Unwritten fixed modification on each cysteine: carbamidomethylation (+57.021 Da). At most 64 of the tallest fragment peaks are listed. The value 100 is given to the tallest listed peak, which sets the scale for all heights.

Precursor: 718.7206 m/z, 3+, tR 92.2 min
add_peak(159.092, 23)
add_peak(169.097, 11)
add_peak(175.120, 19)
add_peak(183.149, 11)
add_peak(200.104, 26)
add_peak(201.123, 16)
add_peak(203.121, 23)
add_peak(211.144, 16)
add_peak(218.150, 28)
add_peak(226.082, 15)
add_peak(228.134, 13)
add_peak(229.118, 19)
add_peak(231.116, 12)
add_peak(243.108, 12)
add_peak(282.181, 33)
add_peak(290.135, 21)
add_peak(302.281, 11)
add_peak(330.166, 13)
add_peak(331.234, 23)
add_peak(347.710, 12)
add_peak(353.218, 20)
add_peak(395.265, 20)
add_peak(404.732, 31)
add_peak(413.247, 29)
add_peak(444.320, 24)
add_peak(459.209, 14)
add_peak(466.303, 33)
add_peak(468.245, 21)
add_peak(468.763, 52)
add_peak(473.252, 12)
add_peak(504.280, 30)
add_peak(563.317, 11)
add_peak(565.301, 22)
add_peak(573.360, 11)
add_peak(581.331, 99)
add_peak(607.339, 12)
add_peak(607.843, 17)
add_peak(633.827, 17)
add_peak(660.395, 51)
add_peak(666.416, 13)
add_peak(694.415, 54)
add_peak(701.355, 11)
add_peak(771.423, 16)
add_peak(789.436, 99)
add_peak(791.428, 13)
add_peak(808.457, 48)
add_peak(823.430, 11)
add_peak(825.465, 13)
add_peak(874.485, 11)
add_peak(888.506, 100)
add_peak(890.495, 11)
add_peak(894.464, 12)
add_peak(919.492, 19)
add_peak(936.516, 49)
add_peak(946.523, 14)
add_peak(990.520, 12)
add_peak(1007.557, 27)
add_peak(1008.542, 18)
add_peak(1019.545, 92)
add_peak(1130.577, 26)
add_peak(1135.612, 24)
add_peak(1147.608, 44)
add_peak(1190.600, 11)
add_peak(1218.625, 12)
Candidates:
1. LPALADLNQAQMVESELLAK (prob. 65%)
2. PLALADLNQAQMVESELLAK (prob. 35%)
These differ by one swap of neighbours.
Neutral mass: 2153.140 Da
Peaks accounted for for the first candidate: 169.097 [internal PA] | 183.149 [a2] | 200.104 [internal QA] | 201.123 [y2-NH3] | 203.121 [internal MV-CO] | 211.144 [b2] | 218.150 [y2] | 228.134 [internal LN] | 229.118 [internal DL] | 231.116 [internal MV] | 243.108 [internal NQ] | 282.181 [b3] | 330.166 [internal SEL] | 331.234 [y3] | 353.218 [internal PALA] | 395.265 [b4] | 444.320 [y4] | 459.209 [internal ESEL] | 466.303 [b5] | 468.245 [internal PALAD] | 563.317 [b6-H2O] | 565.301 [y10-H2O^2+] | 573.360 [y5] | 581.331 [b6] | 660.395 [y6] | 666.416 [a7] | 694.415 [b7] | 771.423 [y7-H2O] | 789.436 [y7] | 791.428 [b8-NH3] | 808.457 [b8] | 888.506 [y8] | 919.492 [b9-NH3] | 936.516 [b9] | 990.520 [b10-NH3] | 1007.557 [b10] | 1019.545 [y9] | 1130.577 [y10-NH3] | 1135.612 [b11] | 1147.608 [y10]

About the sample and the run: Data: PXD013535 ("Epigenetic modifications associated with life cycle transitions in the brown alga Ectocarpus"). Sample source (organism): Ectocarpus siliculosus. The proteins had been digested by trypsin. The spectra come from Q Exactive HF-X, and fragmentation was by HCD.